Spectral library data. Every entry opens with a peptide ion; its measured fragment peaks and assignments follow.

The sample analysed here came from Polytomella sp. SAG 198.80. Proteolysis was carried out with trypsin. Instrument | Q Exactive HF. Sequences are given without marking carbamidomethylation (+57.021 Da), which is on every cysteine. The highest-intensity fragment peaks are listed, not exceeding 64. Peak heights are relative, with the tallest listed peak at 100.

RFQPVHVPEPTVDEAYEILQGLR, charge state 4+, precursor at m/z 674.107
-----
peak 120.081 / 2.4 (F immonium);
peak 136.076 / 3.8 (Y immonium);
peak 175.119 / 3.2 (y1);
peak 226.082 / 3.6;
peak 243.109 / 2.0;
peak 303.908 / 2.3;
peak 337.116 / 3.0;
peak 345.224 / 3.2 (y3);
peak 354.141 / 10.7;
peak 356.142 / 2.2;
peak 373.156 / 2.3;
peak 379.209 / 3.3;
peak 380.212 / 4.2;
peak 413.201 / 2.2 (internal PTVD);
peak 425.177 / 5.6;
peak 426.178 / 8.1;
peak 444.189 / 3.0;
peak 473.283 / 9.5 (y4);
peak 524.262 / 2.1;
peak 527.281 / 11.9;
peak 530.297 / 2.6;
peak 539.256 / 3.3;
peak 541.812 / 3.6;
peak 545.796 / 2.8 (b9 2+);
peak 546.292 / 3.8;
peak 559.282 / 2.3;
peak 575.358 / 2.8;
peak 586.366 / 16.1 (y5);
peak 604.320 / 2.0;
peak 628.354 / 2.6 (b5);
peak 635.837 / 10.3 (b11-H2O 2+);
peak 640.369 / 13.6;
peak 641.358 / 6.9;
peak 644.842 / 8.4 (b11 2+);
peak 658.349 / 4.6;
peak 660.341 / 2.6;
peak 685.369 / 6.1 (b12-H2O 2+);
peak 694.379 / 3.4 (b12 2+);
peak 699.452 / 17.7 (y6);
peak 708.337 / 2.2;
peak 715.367 / 2.3;
peak 751.890 / 25.6 (b13 2+);
peak 765.411 / 11.7 (b6);
peak 787.432 / 50.2;
peak 788.434 / 100.0;
peak 792.391 / 4.5;
peak 807.380 / 3.5;
peak 816.409 / 38.5 (b14 2+);
peak 828.490 / 16.1 (y7);
peak 836.477 / 14.1;
peak 851.933 / 34.8 (b15 2+);
peak 864.481 / 34.0 (b7);
peak 893.439 / 7.2;
peak 900.521 / 25.7;
peak 901.519 / 80.3;
peak 972.555 / 65.0;
peak 991.551 / 17.3 (y8);
peak 997.980 / 13.8 (b17 2+);
peak 1004.473 / 4.2;
peak 1021.501 / 4.5;
peak 1084.588 / 6.8;
peak 1090.580 / 13.7 (b9);
peak 1100.619 / 30.0;
peak 1191.629 / 6.7 (y10)
-----
How sure: confident

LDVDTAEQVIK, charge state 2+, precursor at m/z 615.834
-----
peak 129.103 / 2.2 (y1-H2O);
peak 136.076 / 11.9;
peak 147.113 / 2.3 (y1);
peak 175.119 / 3.6;
peak 183.113 / 4.0;
peak 187.108 / 3.8 (internal DV-CO);
peak 201.088 / 1.6 (internal AE);
peak 201.124 / 8.9 (a2);
peak 215.103 / 3.2 (internal DV);
peak 223.109 / 1.8;
peak 229.119 / 15.5 (b2);
peak 249.160 / 3.4;
peak 258.109 / 2.4 (internal EQ);
peak 260.196 / 3.0 (y2);
peak 270.111 / 1.8 (internal DTA-H2O);
peak 282.183 / 1.7;
peak 288.120 / 1.5 (internal DTA);
peak 315.132 / 2.4;
peak 329.147 / 6.3 (internal AEQ);
peak 339.167 / 1.8 (internal EQV-H2O);
peak 350.134 / 5.4;
peak 357.179 / 2.6 (internal EQV);
peak 359.264 / 4.0 (y3);
peak 369.179 / 1.5;
peak 399.154 / 2.2;
peak 408.206 / 1.9;
peak 413.174 / 1.6;
peak 417.161 / 2.5 (internal DTAE);
peak 428.215 / 3.8 (internal AEQV);
peak 430.194 / 5.3 (internal TAEQ);
peak 434.196 / 1.6;
peak 443.221 / 1.7;
peak 451.230 / 4.9;
peak 470.299 / 3.3 (y4-NH3);
peak 484.203 / 3.4;
peak 487.326 / 6.8 (y4);
peak 501.276 / 2.0;
peak 516.232 / 2.2;
peak 522.266 / 13.5;
peak 527.211 / 4.4;
peak 529.262 / 5.0;
peak 534.270 / 1.9;
peak 545.219 / 10.3;
peak 608.269 / 2.5;
peak 626.276 / 11.1;
peak 631.266 / 2.9;
peak 644.289 / 22.6;
peak 651.309 / 12.4;
peak 687.402 / 18.3 (y6);
peak 725.367 / 7.6;
peak 743.362 / 5.3;
peak 749.331 / 8.4;
peak 759.312 / 3.8;
peak 765.353 / 40.7;
peak 766.355 / 70.0;
peak 788.450 / 50.5 (y7);
peak 803.448 / 6.1;
peak 858.395 / 7.3;
peak 878.434 / 38.1;
peak 885.463 / 15.6 (y8-H2O);
peak 903.478 / 100.0 (y8);
peak 1002.547 / 44.8 (y9);
peak 1042.502 / 13.1;
peak 1117.571 / 30.2 (y10)
-----
How sure: confident